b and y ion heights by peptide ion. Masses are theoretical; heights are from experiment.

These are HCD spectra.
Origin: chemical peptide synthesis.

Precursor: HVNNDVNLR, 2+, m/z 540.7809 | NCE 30
175.119(61) y1
237.135(468) b2
288.203(11) y2
340.162(3) b6^2
351.178(11) b3
402.246(23) y3
465.220(13) b4
472.251(4) y8^2
501.314(139) y4
580.247(63) b5
616.341(33) y5
679.316(18) b6
730.384(84) y6
793.359(25) b7
844.427(1000) y7
906.443(15) b8
943.496(372) y8

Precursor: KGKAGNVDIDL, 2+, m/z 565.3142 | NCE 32
132.102(247) y1
186.124(49) b2
247.129(731) y2
328.198(40) b7^2
360.213(54) y3
385.256(45) b4
385.711(878) b8^2
442.253(257) b9^2
499.767(721) b10^2
556.320(132) b6
655.389(251) b7
770.416(1000) b8
883.500(569) b9
998.527(370) b10
1001.526(62) y10

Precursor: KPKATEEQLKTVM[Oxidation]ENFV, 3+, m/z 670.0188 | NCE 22
118.086(87) y1
226.155(21) b2
265.155(253) y2
379.198(18) y3
392.714(8) b7^2
456.743(53) b8^2
508.240(19) y4
513.285(77) b9^2
577.332(72) b10^2
627.856(28) b11^2
655.276(12) y5
655.377(19) b6
677.390(126) b12^2
750.908(214) b13^2
784.420(15) b7
815.429(170) b14^2
872.451(1000) b15^2
912.479(15) b8
945.985(336) b16^2
983.487(16) y8
1025.563(13) b9

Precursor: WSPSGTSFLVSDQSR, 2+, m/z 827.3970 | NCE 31
175.119(63) y1
262.151(25) y2
274.119(71) b2
390.210(201) y3
505.237(73) y4
592.269(413) y5
690.841(806) y13^2
691.337(1000) y6
734.357(80) y14^2
804.421(328) y7
951.489(216) y8
1038.521(246) y9
1139.569(168) y10
1196.591(213) y11
1283.623(172) y12
1380.675(260) y13

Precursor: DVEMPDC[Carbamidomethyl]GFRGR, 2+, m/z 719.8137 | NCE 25
175.119(51) y1
215.103(90) b2
232.140(32) y2
344.145(251) b3
376.685(763) y6^2
475.186(84) b4
482.725(135) y8^2
548.245(439) y9^2
612.766(88) y10^2
662.300(1000) y11^2
687.265(28) b6
752.362(215) y6
964.442(78) y8
1095.482(14) y9
1207.487(44) b10